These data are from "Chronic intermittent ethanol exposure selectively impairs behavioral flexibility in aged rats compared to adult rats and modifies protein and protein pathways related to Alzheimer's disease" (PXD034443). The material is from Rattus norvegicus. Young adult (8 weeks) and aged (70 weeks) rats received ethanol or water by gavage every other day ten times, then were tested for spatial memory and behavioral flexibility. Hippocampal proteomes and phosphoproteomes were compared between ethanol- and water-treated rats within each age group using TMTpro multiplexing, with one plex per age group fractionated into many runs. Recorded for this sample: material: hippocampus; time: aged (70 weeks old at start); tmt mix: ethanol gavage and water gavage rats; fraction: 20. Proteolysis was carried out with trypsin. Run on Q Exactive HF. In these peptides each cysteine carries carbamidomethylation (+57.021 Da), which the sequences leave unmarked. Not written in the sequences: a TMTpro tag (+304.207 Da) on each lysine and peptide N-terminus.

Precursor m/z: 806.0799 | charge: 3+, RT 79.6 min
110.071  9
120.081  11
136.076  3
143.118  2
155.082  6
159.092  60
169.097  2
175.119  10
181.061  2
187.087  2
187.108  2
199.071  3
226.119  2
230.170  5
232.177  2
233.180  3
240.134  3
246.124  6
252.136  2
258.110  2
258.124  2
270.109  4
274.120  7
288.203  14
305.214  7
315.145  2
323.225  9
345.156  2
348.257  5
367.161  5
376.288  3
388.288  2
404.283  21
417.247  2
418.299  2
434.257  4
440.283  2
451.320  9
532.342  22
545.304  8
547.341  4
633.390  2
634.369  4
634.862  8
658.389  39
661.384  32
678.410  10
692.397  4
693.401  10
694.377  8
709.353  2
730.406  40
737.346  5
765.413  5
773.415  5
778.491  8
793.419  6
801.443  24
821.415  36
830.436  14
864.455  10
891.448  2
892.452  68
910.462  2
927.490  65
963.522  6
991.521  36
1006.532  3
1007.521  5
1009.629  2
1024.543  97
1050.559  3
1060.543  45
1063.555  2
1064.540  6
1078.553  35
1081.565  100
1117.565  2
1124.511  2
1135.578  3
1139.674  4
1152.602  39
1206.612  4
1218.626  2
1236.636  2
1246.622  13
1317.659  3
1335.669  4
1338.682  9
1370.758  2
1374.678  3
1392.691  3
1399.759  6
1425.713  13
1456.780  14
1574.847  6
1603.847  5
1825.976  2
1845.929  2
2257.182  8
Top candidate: VQECAVSWAGPPGDLGAEIR (confidence 0.99)
Precursor mass error: +0.1 ppm; Intensity explained: 77%; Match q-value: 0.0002; Protein: Membrane-associated guanylate kinase, WW and PDZ domain-containing protein 3 (Magi3, Q9JK71); Measured neutral mass: 2415.218 Da
Annotated peaks: 175.12 is y1 | 288.20 is y2 | 417.25 is y3 | 545.30 is y5 | 658.39 is y6 | 773.42 is y7 | 830.44 is y8 | 927.49 is y9 | 1024.54 is y10 | 1081.57 is y11 | 1152.60 is y12 | 1338.68 is y13 | 1425.71 is y14 | 404.28 is b1 | 532.34 is b2 | 661.38 is b3 | 821.42 is b4 | 892.45 is b5 | 991.52 is b6 | 1078.55 is b7 | 1335.67 is b9 | 1392.69 is b10 | 910.46 is y9-NH3 | 1006.53 is y10-H2O | 1007.52 is y10-NH3 | 1063.56 is y11-H2O | 1064.54 is y11-NH3 | 1135.58 is y12-NH3 | 1060.54 is b7-H2O | 1246.62 is b8-H2O | 1317.66 is b9-H2O | 1374.68 is b10-H2O | 376.29 is a1 | 633.39 is a3 | 793.42 is a4 | 864.46 is a5 | 963.52 is a6 | 1050.56 is a7 | 155.08 is int GP | 169.10 is int VS-H2O | 187.11 is int VS | 226.12 is int AGP | 246.12 is int SW-CO | 252.14 is int GPP | 258.11 is int QE | 258.12 is int WA | 270.11 is int PGD | 274.12 is int SW | 315.15 is int WAG | 345.16 is int SWA | 367.16 is int PPGD | 159.09 is imm. W | 305.21 is cleaved tag